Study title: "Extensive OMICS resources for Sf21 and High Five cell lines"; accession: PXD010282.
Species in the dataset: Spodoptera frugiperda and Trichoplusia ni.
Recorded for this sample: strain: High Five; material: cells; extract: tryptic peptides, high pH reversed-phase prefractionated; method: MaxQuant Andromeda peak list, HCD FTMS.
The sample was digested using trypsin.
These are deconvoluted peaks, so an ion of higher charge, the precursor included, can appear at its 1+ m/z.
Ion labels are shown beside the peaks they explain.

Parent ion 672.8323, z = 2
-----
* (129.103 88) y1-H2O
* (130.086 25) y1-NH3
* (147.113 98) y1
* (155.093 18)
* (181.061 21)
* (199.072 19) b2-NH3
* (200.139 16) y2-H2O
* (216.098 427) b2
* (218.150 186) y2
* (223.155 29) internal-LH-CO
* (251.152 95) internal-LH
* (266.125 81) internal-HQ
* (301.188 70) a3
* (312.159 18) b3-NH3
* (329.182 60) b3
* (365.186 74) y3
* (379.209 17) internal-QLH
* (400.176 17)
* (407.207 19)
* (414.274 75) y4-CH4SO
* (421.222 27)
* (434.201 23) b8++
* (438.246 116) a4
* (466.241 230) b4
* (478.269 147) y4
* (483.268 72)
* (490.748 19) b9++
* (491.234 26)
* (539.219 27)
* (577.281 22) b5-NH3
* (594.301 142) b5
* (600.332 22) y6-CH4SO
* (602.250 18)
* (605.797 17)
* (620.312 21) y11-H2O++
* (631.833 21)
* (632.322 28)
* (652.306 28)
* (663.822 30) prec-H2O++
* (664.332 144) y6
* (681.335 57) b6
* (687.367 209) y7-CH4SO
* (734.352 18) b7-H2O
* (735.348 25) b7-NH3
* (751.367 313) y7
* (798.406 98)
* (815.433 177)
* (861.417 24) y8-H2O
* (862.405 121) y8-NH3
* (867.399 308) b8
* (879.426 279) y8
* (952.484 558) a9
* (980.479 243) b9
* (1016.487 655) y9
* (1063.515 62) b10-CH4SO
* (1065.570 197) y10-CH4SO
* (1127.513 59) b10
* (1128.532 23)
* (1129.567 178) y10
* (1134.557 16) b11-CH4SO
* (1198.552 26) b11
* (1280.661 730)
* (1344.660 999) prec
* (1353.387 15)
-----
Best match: SQLHQSADLM(+15.99)AK (99%)
Elemental formula: C55H93N17O20S
Monoisotopic mass: 1343.6503 Da
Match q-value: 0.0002
Organism: Trichoplusia ni
Observed mass: 1343.650 Da